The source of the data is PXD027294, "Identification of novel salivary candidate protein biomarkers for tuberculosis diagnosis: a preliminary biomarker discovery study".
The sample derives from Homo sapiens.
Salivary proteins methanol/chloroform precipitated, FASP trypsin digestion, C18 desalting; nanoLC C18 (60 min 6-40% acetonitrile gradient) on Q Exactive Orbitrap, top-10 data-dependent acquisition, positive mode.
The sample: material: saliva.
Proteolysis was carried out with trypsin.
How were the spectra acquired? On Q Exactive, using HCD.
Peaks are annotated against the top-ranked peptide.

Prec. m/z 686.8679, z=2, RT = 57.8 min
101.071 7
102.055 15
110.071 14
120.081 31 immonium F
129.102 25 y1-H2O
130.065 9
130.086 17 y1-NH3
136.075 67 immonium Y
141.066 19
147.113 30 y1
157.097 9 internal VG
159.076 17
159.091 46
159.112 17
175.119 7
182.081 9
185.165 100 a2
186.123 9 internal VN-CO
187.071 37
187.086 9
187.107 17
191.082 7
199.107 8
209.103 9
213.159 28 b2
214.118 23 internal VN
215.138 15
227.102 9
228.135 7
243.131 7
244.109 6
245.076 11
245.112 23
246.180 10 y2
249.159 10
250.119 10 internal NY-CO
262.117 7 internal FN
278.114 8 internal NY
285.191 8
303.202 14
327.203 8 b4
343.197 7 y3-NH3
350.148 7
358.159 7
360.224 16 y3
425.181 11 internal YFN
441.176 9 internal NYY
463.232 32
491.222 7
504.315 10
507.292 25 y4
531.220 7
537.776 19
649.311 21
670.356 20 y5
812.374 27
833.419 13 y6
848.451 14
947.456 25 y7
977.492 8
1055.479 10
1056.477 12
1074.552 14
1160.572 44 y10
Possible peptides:
#1 IVGGVNYYFNVK, probability 0.99
Matched intensity: 50%
Bond coverage: 9 of 11
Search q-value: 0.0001
Protein: Cystatin-D (CST5, P28325)
Location: 78-89
Peptide ends: one end was not made by the enzyme
Order not shown by the fragments: I1-V2